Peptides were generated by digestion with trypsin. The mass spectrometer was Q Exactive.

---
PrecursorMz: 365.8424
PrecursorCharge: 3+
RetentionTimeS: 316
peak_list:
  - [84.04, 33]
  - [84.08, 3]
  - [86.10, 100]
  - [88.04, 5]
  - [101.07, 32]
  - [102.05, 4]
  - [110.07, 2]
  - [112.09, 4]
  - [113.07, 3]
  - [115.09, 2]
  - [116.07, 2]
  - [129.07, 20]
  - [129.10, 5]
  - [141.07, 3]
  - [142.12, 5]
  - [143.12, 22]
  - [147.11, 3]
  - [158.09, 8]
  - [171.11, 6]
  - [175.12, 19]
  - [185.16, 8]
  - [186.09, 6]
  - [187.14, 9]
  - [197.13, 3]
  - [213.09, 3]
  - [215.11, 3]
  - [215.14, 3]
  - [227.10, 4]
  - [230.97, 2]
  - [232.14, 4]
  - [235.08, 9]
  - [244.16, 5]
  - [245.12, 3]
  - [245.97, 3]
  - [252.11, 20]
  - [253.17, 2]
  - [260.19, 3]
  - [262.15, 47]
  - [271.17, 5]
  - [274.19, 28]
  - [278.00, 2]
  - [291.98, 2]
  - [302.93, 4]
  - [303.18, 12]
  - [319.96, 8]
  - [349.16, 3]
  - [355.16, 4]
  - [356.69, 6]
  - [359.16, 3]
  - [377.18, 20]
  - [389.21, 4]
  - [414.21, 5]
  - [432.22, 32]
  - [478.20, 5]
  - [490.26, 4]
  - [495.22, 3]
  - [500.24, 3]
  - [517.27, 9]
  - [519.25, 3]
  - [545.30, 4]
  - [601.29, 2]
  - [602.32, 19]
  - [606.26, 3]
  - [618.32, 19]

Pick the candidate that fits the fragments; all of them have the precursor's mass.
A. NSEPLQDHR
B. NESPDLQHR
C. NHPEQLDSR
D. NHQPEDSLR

Choose C, NHPEQLDSR.

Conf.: 0.99
Peak annotations:
84.04 immonium E-H2O
86.10 immonium L/I
88.04 immonium D
101.07 immonium Q
102.05 immonium E
110.07 immonium H
112.09 immonium R-NH3
158.09 y1-NH3
175.12 y1
235.08 b2-NH3
245.12 y2-NH3
252.11 b2
262.15 y2
349.16 b3
355.16 int(PEQ)
359.16 y3-H2O
377.18 y3
478.20 b4
490.26 y4
601.29 y5-NH3
606.26 b5
618.32 y5